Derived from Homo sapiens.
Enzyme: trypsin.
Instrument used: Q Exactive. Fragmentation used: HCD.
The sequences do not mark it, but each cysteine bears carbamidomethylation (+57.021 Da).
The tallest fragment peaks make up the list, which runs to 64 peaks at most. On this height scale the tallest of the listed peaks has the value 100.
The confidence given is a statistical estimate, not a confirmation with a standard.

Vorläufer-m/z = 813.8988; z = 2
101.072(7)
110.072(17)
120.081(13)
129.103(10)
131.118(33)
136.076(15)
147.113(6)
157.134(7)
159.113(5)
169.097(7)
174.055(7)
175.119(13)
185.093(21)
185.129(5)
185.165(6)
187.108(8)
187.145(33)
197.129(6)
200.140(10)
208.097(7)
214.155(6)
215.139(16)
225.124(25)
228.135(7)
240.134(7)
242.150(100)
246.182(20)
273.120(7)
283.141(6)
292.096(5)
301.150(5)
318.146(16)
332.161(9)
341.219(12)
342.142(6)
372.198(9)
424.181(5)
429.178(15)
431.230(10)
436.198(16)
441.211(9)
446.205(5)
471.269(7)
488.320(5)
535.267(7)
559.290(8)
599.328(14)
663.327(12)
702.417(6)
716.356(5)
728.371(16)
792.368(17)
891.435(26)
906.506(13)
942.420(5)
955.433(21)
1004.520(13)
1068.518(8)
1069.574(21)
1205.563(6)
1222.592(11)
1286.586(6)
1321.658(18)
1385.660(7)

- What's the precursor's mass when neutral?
  Neutral mass: 1625.783 Da; formula: (m/z − 1.00728) × 2.

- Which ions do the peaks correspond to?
  101.072 (Q immonium) | 136.076 (Y immonium) | 175.119 (y1) | 214.155 (a2) | 225.124 (b2-NH3) | 242.150 (b2) | 341.219 (b3) | 372.198 (y3-CH4SO) | 431.230 (internal VW[+31.9898]L) | 436.198 (y3) | 446.205 (internal QVW[+31.9898]) | 471.269 (y4-CH4SO) | 535.267 (y4) | 559.290 (b4) | 599.328 (y5-CH4SO) | 663.327 (y5) | 728.371 (y6-CH4SO) | 792.368 (y6) | 891.435 (y7-CH4SO) | 955.433 (y7) | 1004.520 (y8-CH4SO) | 1068.518 (y8) | 1222.592 (y9-CH4SO) | 1286.586 (y9) | 1321.658 (y10-CH4SO) | 1385.660 (y10)

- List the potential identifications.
  - IQVW[+31.9898]LYEQVNM[+15.9949]R | 90%

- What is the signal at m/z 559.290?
  The annotation at m/z 559.290 is b4, which stands for the first 4 residues (IQVW), charge 1+.

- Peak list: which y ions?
  y1, y3, y4, y5, y6, y7, y8, y9 and y10.